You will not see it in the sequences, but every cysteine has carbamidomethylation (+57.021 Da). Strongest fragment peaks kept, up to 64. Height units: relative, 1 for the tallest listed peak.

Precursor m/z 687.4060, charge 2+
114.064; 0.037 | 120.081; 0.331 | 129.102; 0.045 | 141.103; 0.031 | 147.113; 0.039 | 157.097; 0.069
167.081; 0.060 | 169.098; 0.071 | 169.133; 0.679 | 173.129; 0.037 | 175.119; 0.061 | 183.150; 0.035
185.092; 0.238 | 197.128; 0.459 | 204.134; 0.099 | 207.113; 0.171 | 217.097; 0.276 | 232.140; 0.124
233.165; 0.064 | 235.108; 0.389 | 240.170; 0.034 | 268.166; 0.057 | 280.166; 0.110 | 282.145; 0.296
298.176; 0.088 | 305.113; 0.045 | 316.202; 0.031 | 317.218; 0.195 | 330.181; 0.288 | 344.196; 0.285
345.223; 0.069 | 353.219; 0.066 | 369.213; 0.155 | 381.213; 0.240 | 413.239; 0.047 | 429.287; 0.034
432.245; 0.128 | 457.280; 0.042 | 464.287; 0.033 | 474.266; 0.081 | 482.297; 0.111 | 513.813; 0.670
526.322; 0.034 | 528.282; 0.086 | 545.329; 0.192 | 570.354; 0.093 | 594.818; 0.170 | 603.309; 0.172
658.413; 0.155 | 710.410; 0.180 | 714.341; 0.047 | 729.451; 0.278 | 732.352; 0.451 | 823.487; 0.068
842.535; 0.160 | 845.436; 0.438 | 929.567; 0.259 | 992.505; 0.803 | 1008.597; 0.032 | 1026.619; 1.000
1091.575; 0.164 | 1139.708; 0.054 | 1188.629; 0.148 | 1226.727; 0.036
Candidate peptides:
* FSLPSLAILDLGK - very high, 99%
Modifications: none
Formula: C65H108N14O18
Monoisotopic mass: 1372.7966 Da
Precursor mass error: +0.6 ppm
Backbone bonds with an ion: 12 of 12
Organism: Psylliodes chrysocephalus
Stretches of unproven order: none
Peak assignments: imm F = 120.08, y1-H2O = 129.10, y1 = 147.11, internal PS-CO = 157.10, internal PS-H2O = 167.08, internal PS = 185.09, y2 = 204.13, a2 = 207.11, b2-H2O = 217.10, b2 = 235.11, internal SLP-H2O = 280.17, internal SLP = 298.18, y3 = 317.22, b3-H2O = 330.18, internal PSLA = 369.21, internal AILD = 413.24, y4 = 432.25, internal PSLAI = 482.30, y10²⁺ = 513.81, y5 = 545.33, y11²⁺ = 570.35, y6 = 658.41, y7 = 729.45, y8 = 842.54, y9 = 929.57, y10 = 1026.62, y11 = 1139.71, y12 = 1226.73

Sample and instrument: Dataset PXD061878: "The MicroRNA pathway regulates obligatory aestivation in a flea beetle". Material from Psylliodes chrysocephalus was analysed. Proteolysis was carried out with trypsin. Fragmentation: HCD; instrument: Q Exactive.